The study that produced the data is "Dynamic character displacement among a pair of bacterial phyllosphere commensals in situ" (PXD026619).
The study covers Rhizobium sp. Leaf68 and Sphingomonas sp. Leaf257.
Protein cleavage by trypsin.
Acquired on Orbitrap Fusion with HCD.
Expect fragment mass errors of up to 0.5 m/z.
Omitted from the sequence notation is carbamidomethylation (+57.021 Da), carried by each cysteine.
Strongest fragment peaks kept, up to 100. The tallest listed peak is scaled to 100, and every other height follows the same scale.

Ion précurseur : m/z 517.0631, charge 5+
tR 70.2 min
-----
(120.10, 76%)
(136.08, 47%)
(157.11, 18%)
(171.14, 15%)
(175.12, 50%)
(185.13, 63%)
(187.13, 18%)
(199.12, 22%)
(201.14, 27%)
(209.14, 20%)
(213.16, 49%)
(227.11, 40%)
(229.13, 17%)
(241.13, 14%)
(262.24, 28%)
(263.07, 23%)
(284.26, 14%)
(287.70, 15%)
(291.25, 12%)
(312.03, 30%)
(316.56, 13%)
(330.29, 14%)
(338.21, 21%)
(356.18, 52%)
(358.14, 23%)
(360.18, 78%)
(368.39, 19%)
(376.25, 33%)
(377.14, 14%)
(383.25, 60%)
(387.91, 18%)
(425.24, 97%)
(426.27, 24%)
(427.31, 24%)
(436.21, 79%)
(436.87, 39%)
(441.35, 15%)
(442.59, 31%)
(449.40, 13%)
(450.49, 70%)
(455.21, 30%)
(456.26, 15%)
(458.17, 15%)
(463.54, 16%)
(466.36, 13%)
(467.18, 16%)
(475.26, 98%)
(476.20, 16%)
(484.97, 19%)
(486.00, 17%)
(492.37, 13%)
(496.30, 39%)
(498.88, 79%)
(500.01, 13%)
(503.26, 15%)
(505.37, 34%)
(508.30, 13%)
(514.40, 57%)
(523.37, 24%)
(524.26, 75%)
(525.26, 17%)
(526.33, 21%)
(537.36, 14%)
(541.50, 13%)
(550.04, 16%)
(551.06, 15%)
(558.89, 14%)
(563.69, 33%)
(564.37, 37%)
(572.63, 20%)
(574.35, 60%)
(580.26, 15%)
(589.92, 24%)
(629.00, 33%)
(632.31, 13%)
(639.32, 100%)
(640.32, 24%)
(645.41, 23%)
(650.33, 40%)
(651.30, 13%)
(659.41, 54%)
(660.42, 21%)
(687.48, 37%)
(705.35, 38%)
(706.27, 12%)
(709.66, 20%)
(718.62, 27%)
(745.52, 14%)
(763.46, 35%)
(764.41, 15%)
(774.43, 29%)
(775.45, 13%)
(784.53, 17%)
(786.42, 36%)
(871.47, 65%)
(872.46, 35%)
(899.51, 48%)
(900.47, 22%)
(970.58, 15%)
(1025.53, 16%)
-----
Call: VIAIHHLDPMEPEEVPDYIAHR - 0.99
Share of listed intensity explained: 28%
Bonds covered: 14 of 21
Observed mass: 2580.279 Da
Order taken from the database: V1-I2, I4-L7, P12-E14, A20-H21
Assignments:
* 136.08 = imm(Y)
* 175.12 = y1
* 185.13 = a2
* 213.16 = b2
* 284.26 = b3
* 383.25 = y3
* 442.59 = y11+++
* 450.49 = b8++
* 496.30 = y4
* 498.88 = b9++
* 564.37 = b10++
* 629.00 = b11++
* 659.41 = y5
* 660.42 = y5 iso1
* 774.43 = y6
* 775.45 = y6 iso1
* 784.53 = b7
* 871.47 = y7
* 872.46 = y7 iso1
* 899.51 = b8 or y15++
* 970.58 = y8